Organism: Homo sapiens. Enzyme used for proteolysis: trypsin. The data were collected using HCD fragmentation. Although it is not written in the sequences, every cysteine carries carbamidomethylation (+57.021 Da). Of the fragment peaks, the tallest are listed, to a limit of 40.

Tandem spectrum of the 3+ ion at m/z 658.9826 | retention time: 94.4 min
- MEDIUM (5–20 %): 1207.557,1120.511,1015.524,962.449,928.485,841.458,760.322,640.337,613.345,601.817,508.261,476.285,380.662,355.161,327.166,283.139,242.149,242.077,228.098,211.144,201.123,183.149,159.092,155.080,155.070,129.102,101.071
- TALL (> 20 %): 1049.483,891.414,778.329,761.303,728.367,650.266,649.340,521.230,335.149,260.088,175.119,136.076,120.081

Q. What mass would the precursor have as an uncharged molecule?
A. 1973.926 Da, the result of (m/z minus 1.00728) times 3.

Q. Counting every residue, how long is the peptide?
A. 18 amino acid residues.

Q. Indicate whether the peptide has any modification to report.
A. None to report.

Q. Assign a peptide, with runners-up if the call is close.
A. {"DGSIQGPLSASAIQEWCR": "very high, 99%"}

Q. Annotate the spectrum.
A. 778.33 is y5 | 650.27 is y4 | 521.23 is y3 | 175.12 is y1 | 891.41 is y6 | 260.09 is b3 | 1049.48 is y8 | 761.30 is y5-NH3 | 335.15 is y2 | 962.45 is y7 | 242.08 is b3-H2O | 380.66 is y5-H2O++ | 355.16 is b4-H2O | 201.12 is internal SI | 159.09 is imm(W) | 242.15 is internal IQ | 1207.56 is y10 | 1120.51 is y9 | 101.07 is imm(Q) | 760.32 is y5-H2O | 283.14 is internal QGP | 211.14 is internal PL | 183.15 is internal PL-CO | 155.08 is internal GP

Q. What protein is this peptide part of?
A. Schlafen-like protein 1 (SLFNL1, Q499Z3), residues 349 to 366.

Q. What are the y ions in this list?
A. y1, y2, y3, y4, y5, y6, y7, y8, y9 and y10.

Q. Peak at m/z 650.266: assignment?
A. The signal at m/z 650.266 corresponds to y4, namely the last 4 residues (EWCR), charge 1+.